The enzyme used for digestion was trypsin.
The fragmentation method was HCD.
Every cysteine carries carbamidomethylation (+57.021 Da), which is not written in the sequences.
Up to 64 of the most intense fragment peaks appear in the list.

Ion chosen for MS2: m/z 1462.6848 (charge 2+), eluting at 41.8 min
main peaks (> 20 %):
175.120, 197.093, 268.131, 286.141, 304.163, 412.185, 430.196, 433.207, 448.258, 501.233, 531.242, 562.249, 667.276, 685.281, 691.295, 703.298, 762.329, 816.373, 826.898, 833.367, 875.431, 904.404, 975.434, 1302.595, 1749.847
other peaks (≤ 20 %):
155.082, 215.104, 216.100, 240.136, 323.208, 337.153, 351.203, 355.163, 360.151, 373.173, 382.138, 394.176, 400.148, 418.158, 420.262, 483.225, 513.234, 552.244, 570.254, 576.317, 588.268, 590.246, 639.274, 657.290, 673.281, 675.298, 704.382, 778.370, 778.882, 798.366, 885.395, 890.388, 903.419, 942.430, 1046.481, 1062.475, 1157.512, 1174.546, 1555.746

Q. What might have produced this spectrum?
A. [+42.0106]-ATASGASDLSGSGAPPPGVGAQAAAAAEEEER (0.99)

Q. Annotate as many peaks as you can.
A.
| m/z | ion |
|---|---|
| 155.08 | PG internal |
| 175.12 | y1 |
| 197.09 | b2-H2O |
| 215.10 | b2 |
| 216.10 | ASG internal |
| 268.13 | b3-H2O |
| 286.14 | b3 |
| 304.16 | y2 |
| 351.20 | PPGV internal |
| 355.16 | b4-H2O |
| 373.17 | b4 |
| 412.19 | b5-H2O |
| 430.20 | b5 |
| 433.21 | y3 |
| 448.26 | PPPGV internal |
| 483.23 | b6-H2O |
| 501.23 | b6 |
| 562.25 | y4 |
| 570.25 | b7-H2O |
| 588.27 | b7 |
| 673.28 | y5-H2O |
| 675.30 | a8 |
| 685.28 | b8-H2O |
| 691.30 | y5 |
| 703.30 | b8 |
| 762.33 | y6 |
| 778.37 | y16^2 |
| 798.37 | b9-H2O |
| 816.37 | b9 |
| 826.90 | y17^2 |
| 833.37 | y7 |
| 875.43 | y18^2 |
| 885.40 | b10-H2O |
| 903.42 | b10 |
| 904.40 | y8 |
| 942.43 | b11-H2O |
| 975.43 | y9 |
| 1046.48 | y10 |
| 1157.51 | b14-H2O |
| 1174.55 | y11 |
| 1302.60 | y13 |
| 1555.75 | y16 |
| 1749.85 | y18 |

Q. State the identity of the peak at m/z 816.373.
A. Identity of m/z 816.373: b9 - the first 9 residues (ATASGASDL), charge 1+.

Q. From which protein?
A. TBC1 domain family member 25 (TBC1D25, Q3MII6), residues 2 to 33.

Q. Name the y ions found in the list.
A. y1, y2, y3, y4, y5, y6, y7, y8, y9, y10, y11, y13, y16, y17 and y18.